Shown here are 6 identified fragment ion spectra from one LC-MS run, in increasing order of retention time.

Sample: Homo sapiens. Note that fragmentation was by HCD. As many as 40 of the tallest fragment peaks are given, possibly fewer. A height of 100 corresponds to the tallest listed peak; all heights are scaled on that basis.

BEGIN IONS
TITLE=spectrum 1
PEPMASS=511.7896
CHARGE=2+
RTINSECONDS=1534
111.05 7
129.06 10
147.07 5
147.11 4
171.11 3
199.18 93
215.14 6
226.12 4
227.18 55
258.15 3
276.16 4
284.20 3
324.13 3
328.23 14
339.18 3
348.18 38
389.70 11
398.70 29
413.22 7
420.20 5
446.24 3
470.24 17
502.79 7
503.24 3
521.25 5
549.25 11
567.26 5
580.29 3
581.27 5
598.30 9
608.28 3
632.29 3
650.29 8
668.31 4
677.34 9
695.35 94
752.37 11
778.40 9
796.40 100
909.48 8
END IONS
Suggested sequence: LITPQGHEK [99%]
Peak annotations: 147.11 [y1], 199.18 [a2], 215.14 [int. IT], 226.12 [int. PQ], 227.18 [b2], 258.15 [y2-H2O], 276.16 [y2], 324.13 [int. GHE], 328.23 [b3], 339.18 [y6-H2O++], 348.18 [y6++], 389.70 [y7-H2O++], 398.70 [y7++], 413.22 [y3], 420.20 [int. PQGH], 446.24 [y8-H2O++], 470.24 [y4], 502.79 [prec-H2O++], 549.25 [int. PQGHE], 580.29 [y5-H2O], 581.27 [y5-NH3], 598.30 [y5], 677.34 [y6-H2O], 695.35 [y6], 778.40 [y7-H2O], 796.40 [y7], 909.48 [y8]

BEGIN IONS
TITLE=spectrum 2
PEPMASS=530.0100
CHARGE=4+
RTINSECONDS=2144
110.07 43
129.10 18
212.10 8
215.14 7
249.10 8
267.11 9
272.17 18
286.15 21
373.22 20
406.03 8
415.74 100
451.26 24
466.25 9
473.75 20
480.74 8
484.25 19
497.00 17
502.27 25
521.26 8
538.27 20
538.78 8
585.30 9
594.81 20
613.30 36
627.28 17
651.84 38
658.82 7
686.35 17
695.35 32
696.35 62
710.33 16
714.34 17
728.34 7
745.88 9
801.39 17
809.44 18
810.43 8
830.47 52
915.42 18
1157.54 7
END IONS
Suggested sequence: [Acetyl]-TRPTETSNLEHLGHETPR [90%]
Peak annotations: 110.07 [Imm-H], 249.10 [int. EH-H2O], 267.11 [int. EH], 272.17 [y2], 373.22 [y3], 473.75 [y8++], 484.25 [y4-H2O], 502.27 [y4], 538.27 [y9++], 594.81 [y10++], 651.84 [y11++], 686.35 [y12-H2O++], 695.35 [y12++], 696.35 [y6], 745.88 [y13++], 801.39 [y14-H2O++], 809.44 [y7]

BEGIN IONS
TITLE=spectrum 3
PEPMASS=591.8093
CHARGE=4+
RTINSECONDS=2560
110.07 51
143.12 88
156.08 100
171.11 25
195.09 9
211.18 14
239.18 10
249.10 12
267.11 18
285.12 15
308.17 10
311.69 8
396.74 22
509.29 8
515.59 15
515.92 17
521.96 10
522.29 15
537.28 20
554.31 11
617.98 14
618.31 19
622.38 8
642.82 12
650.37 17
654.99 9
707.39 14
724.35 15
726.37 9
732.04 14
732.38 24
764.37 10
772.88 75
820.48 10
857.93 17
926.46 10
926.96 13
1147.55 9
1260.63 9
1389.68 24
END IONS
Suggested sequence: GLLTQHGIPYTRPTETSNLEH [90%]
Peak annotations: 110.07 [Imm-H], 143.12 [a2], 156.08 [y1], 171.11 [b2], 195.09 [int. HG], 267.11 [y2-H2O], 285.12 [y2], 308.17 [int. HGI], 515.59 [y13+++], 515.92 [y13+++ 13C], 617.98 [y16+++], 618.31 [y16+++ 13C], 642.82 [y11++], 650.37 [b6], 707.39 [b7], 724.35 [y12++], 732.04 [y19+++], 732.38 [y19+++ 13C], 764.37 [y13-NH3++], 772.88 [y13++], 820.48 [b8], 857.93 [y15++], 926.46 [y16++], 926.96 [y16++ 13C]

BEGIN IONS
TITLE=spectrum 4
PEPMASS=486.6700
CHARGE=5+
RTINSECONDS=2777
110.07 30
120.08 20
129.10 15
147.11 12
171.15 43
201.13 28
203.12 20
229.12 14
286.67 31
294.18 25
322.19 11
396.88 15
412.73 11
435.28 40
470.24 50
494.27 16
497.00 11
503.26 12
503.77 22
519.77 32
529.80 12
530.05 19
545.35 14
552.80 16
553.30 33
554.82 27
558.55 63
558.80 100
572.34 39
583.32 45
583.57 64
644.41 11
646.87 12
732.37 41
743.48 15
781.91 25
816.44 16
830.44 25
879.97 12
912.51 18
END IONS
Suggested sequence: [Gln->pyro-Glu]-QASRLQAKRDPSPVSGPVHLFR [90%]
Peak annotations: 110.07 [Imm-H], 120.08 [Imm-F], 286.67 [y4++], 322.19 [y2], 435.28 [y3], 554.82 [y10++], 572.34 [y4], 646.87 [y12++], 879.97 [b17++], 912.51 [y8]

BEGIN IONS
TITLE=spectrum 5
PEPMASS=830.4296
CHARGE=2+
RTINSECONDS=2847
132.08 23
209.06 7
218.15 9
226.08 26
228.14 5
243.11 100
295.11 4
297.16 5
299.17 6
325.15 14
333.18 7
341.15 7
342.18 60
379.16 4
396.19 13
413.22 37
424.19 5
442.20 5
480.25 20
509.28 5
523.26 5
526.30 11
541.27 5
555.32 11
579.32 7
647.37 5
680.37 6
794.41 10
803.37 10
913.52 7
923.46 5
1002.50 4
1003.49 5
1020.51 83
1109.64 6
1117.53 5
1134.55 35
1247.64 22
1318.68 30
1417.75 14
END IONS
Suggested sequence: NQVALNPQNTVFDAK at M+1 [90%]
Peak annotations: 218.15 [y2], 226.08 [b2-NH3], 228.14 [int. QV], 243.11 [b2], 299.17 [int. QVA], 325.15 [b3-NH3], 333.18 [y3], 342.18 [b3], 396.19 [b4-NH3], 413.22 [b4], 480.25 [y4], 509.28 [b5-NH3], 526.30 [b5], 579.32 [y5], 680.37 [y6], 794.41 [y7], 1002.50 [y9-NH3]

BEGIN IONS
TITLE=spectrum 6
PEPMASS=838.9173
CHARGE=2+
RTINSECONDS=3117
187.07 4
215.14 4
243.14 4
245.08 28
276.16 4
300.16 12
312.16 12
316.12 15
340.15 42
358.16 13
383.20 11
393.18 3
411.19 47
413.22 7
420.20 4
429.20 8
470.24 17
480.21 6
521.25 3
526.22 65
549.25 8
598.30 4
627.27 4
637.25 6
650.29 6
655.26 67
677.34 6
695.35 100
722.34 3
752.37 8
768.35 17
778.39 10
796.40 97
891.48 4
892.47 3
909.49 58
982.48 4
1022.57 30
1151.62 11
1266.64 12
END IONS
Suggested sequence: [Gln->pyro-Glu]-QDLADELITPQGHEK [99%]
Peak annotations: 187.07 [int. AD], 215.14 [int. IT], 243.14 [int. EL], 245.08 [int. DE], 276.16 [y2], 300.16 [int. DLA], 312.16 [a3], 316.12 [int. ADE], 340.15 [b3], 358.16 [int. DEL], 383.20 [a4], 393.18 [b4-H2O], 411.19 [b4], 413.22 [y3], 420.20 [int. PQGH], 429.20 [int. LADE], 470.24 [y4], 526.22 [b5], 549.25 [int. PQGHE], 598.30 [y5], 627.27 [a6], 637.25 [b6-H2O], 655.26 [b6], 677.34 [y6-H2O], 695.35 [y6], 768.35 [b7], 778.39 [y7-H2O], 796.40 [y7], 891.48 [y8-H2O], 909.49 [y8], 982.48 [b9], 1022.57 [y9], 1151.62 [y10], 1266.64 [y11]